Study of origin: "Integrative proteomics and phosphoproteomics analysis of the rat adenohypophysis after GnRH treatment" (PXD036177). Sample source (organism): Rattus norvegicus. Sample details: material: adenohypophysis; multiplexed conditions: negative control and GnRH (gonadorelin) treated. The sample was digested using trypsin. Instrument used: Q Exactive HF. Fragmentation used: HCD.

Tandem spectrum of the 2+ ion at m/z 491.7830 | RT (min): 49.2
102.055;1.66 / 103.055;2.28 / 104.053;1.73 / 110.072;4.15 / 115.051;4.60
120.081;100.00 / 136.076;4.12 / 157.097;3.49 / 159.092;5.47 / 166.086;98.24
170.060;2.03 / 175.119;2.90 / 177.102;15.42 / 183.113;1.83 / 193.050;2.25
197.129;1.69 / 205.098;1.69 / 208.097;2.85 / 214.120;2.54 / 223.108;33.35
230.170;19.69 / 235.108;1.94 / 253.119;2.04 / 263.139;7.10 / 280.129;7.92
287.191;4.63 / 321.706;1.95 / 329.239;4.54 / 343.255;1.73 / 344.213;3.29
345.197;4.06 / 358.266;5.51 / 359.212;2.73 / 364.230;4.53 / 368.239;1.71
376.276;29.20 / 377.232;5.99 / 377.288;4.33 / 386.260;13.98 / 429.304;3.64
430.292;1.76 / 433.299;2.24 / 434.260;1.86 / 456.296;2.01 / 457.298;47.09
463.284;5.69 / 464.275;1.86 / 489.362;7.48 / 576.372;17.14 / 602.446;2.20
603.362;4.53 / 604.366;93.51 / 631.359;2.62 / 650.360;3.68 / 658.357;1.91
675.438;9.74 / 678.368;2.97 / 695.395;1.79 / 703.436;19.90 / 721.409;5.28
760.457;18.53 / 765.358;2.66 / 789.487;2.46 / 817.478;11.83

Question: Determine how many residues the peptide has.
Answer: Peptide length = 8 residues.

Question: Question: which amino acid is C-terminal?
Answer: Phenylalanine, F.

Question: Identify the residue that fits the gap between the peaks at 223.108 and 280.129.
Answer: Observed 57.021, residue mass 57.021, matched to glycine (G).

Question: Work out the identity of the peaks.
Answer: 115.051 internal GG; 120.081 imm. F; 157.097 internal VG; 166.086 y1; 205.098 y2-H2O; 214.120 internal VGG; 223.108 y2; 230.170 cleaved tag; 280.129 y3; 287.191 b1; 358.266 a2; 386.260 b2; 429.304 a3; 457.298 b3; 576.372 a4; 604.366 b4; 675.438 a5; 703.436 b5; 760.457 b6; 789.487 a7; 817.478 b7

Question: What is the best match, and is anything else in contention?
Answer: [TMT6plex]-GVAFVGGF, high

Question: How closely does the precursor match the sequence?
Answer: Since the calculated m/z is 491.7816, the error works out to +2.8 ppm.

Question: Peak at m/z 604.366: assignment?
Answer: The ion b4 accounts for m/z 604.366: the first 4 residues (GVAF), charge 1+.

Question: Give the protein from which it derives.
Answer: Phosphoribosylformylglycinamidine synthase (Pfas, D4AB17), residues 1109 to 1116.

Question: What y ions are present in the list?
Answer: y1, y2 and y3.